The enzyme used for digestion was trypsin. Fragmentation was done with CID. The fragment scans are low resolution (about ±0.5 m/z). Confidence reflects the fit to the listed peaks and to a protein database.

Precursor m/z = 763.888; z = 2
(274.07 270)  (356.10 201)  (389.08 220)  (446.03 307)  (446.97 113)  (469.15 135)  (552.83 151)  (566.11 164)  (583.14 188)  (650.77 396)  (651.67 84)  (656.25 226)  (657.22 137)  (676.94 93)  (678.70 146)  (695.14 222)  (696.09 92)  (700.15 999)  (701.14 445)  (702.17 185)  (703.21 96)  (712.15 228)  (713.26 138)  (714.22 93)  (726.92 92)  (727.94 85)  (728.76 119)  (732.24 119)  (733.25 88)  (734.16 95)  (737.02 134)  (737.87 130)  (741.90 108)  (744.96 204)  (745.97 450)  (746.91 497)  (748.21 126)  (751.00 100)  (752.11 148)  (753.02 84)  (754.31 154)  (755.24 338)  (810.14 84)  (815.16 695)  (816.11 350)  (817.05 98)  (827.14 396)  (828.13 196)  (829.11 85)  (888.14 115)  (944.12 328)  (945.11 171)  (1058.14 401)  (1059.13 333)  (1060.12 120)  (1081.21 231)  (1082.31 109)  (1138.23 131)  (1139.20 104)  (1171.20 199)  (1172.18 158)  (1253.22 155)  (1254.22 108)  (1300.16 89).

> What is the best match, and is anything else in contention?
LLELNEDPDVDVR
P(correct): 99%

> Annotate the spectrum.
274.07: y2
356.10: b3
389.08: y3
469.15: b4
566.11: b5-NH3
583.14: b5
650.77: y11²⁺
695.14: b6-NH3
696.09: b6-NH3 M+1
700.15: y6
701.14: y6 M+1
712.15: b6
713.26: b6 M+1
810.14: b7-NH3
815.16: y7
816.11: y7 M+1
827.14: b7
828.13: b7 M+1
944.12: y8
945.11: y8 M+1
1058.14: y9
1059.13: y9 M+1
1138.23: b10
1139.20: b10 M+1
1171.20: y10
1172.18: y10 M+1
1253.22: b11
1254.22: b11 M+1

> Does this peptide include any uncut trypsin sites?
No.

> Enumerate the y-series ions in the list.
y2, y3, y6, y7, y8, y9, y10 and y11.

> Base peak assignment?
The peak at m/z 700.15 comes from y6, that is, the last 6 residues (PDVDVR), charge 1+.